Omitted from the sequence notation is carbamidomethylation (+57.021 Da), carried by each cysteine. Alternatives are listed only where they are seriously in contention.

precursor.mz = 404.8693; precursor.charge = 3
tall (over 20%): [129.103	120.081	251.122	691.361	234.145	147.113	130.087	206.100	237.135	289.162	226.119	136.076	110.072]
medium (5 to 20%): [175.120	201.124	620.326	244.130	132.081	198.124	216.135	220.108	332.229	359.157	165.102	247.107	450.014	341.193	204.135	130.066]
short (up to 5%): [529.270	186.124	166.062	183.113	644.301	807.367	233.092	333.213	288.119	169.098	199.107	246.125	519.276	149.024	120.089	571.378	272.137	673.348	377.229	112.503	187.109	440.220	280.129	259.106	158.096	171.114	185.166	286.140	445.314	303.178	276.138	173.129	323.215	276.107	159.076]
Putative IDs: {"MFN(+0.98)KATDAVSK": "99%"}
Theoretical neutral mass: 1211.5856 Da | Precursor error: +0.4 ppm | Bonds covered: 6 of 10 | Species: Homo sapiens | Residues the ladder does not order: M1-K4, D7-A8
Fragment matches:
  120.08 imm F
  129.10 y1-H2O
  130.09 y1-NH3
  147.11 y1
  216.14 y2-H2O
  234.15 y2
  251.12 a2
  286.14 internal DAV
  288.12 internal ATD
  333.21 y3
  359.16 internal ATDA
  519.28 y5
  620.33 y6
  673.35 y7-H2O
  691.36 y7

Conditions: Biological source: Homo sapiens. Enzyme: trypsin. Fragmentation: HCD.